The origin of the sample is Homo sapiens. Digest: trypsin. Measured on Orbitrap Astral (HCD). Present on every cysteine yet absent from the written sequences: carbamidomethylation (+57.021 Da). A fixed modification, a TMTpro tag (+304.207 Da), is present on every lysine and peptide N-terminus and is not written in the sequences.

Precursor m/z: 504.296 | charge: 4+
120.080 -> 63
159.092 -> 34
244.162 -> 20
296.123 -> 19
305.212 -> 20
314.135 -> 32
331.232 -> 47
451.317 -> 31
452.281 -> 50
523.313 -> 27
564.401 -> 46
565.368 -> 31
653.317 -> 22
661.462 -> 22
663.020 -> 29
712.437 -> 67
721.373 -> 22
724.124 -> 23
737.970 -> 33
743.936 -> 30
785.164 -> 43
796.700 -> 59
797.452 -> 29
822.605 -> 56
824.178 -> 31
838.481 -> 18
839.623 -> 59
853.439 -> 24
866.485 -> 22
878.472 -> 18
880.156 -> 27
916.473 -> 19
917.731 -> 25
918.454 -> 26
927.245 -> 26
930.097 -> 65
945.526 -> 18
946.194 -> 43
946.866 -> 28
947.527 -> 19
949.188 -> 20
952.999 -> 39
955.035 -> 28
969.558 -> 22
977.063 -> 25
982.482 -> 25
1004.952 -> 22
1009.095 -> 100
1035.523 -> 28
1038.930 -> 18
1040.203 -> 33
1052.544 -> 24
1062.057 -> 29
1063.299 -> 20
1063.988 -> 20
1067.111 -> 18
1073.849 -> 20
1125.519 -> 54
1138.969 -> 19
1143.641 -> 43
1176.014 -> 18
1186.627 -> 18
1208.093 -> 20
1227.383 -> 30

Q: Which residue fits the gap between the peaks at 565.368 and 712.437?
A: Measured gap 147.069 versus residue mass 147.068: a match to phenylalanine (F).

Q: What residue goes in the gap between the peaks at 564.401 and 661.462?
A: The residue mass of proline (P) is 97.053, which matches the gap of 97.061.

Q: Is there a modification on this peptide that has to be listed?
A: None to report.

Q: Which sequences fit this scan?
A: FIFWAPESAPLK
Est. probability: 0.99
Other contenders: none found

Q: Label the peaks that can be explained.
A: 451.317: y1 | 564.401: y2 | 661.462: y3 | 331.232: y3(2+) | 523.313: y7(2+) | 452.281: b1 | 565.368: b2 | 712.437: b3 | 969.558: b5 | 296.123: internal PES-H2O | 314.135: internal PES | 120.080: immonium F | 159.092: immonium W | 305.212: whole tag